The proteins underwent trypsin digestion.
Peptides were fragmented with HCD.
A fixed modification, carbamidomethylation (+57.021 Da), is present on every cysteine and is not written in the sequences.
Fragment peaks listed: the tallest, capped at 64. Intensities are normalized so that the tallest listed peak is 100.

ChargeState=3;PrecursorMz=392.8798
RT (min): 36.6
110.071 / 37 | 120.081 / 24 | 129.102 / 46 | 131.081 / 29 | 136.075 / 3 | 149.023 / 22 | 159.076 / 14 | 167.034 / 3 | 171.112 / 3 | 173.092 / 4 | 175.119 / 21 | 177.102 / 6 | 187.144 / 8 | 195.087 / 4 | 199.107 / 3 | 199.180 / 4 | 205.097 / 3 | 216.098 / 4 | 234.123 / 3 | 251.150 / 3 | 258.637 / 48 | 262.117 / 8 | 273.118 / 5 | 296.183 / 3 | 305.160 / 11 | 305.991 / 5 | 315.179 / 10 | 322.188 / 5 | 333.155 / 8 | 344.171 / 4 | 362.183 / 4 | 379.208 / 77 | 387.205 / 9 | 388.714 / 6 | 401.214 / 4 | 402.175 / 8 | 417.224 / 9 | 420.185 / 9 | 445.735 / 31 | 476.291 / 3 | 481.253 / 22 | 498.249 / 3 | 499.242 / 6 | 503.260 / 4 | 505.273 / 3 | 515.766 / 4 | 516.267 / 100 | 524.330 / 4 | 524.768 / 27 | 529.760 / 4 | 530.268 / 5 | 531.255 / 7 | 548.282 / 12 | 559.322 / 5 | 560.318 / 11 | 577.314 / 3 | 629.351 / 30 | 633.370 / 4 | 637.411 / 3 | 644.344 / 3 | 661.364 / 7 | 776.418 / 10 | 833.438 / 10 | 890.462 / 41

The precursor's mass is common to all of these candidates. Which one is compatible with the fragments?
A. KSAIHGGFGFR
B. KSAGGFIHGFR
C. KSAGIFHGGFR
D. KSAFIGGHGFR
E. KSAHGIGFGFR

Best fit: B

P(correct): 99%
Assigned peaks:
* 516.27 = y4
* 379.21 = y3
* 258.64 = y4^2+
* 890.46 = y8
* 110.07 = H immonium
* 445.74 = y8^2+
* 629.35 = y5
* 131.08 = int(SA-CO)
* 524.77 = y10^2+
* 120.08 = F immonium
* 481.25 = y9^2+
* 175.12 = y1
* 159.08 = int(SA)
* 548.28 = b6
* 305.16 = y2-NH3
* 833.44 = y7
* 315.18 = y5^2+
* 776.42 = y6
* 387.21 = precursor-NH3^3+
* 417.22 = y7^2+
* 333.16 = int(AGGF)
* 262.12 = int(GGF)
* 531.26 = b6-NH3
* 661.36 = b7
* 499.24 = y4-NH3
* 388.71 = y6^2+
* 177.10 = int(GF-CO)
* 322.19 = y2
* 273.12 = int(SAGG)
* 530.27 = b6-H2O
* 195.09 = int(HG)
* 362.18 = y3-NH3
* 633.37 = a7
* 401.21 = b5
* 216.10 = int(SAG)
* 515.77 = y10-H2O^2+
* 205.10 = int(GF)
* 644.34 = b7-NH3
* 251.15 = int(IH)
* 199.11 = b2-NH3